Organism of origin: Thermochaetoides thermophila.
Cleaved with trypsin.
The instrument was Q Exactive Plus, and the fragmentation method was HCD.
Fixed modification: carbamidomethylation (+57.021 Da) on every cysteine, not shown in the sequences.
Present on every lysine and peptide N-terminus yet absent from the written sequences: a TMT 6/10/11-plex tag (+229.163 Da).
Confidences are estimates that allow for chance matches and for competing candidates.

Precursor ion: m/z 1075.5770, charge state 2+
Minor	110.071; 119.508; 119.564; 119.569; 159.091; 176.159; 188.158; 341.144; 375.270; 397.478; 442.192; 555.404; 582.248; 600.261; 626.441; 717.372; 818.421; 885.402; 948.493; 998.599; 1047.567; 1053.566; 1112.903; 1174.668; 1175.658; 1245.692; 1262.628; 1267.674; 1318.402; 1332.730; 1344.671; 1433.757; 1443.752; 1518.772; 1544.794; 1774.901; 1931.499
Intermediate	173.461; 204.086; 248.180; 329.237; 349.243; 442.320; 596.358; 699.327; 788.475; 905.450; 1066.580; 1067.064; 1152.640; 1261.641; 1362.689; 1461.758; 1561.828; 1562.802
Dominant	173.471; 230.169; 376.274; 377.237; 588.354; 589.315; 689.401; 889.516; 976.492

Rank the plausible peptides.
FPDQTSAVWTVTPDK (confidence 0.99)

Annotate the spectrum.
376.274 -> y1, 588.354 -> y3, 689.401 -> y4, 788.475 -> y5, 889.516 -> y6, 1174.668 -> y8, 1245.692 -> y9, 1332.730 -> y10, 1433.757 -> y11, 1561.828 -> y12, 377.237 -> b1, 589.315 -> b3, 717.372 -> b4, 818.421 -> b5, 905.450 -> b6, 976.492 -> b7, 1261.641 -> b9, 1362.689 -> b10, 1461.758 -> b11, 1562.802 -> b12, 1774.901 -> b14, 1344.671 -> b10-H2O, 1443.752 -> b11-H2O, 1544.794 -> b12-H2O, 349.243 -> a1, 948.493 -> a7, 1066.580 -> precursor-H2O++, 1067.064 -> precursor-NH3++, 341.144 -> internal PDQ, 442.192 -> internal PDQT, 600.261 -> internal PDQTSA, 159.091 -> immonium W, 230.169 -> cleaved tag

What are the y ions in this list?
y1, y3, y4, y5, y6, y8, y9, y10, y11 and y12.

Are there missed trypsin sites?
None present.

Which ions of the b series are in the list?
b1, b3, b4, b5, b6, b7, b9, b10, b11, b12 and b14.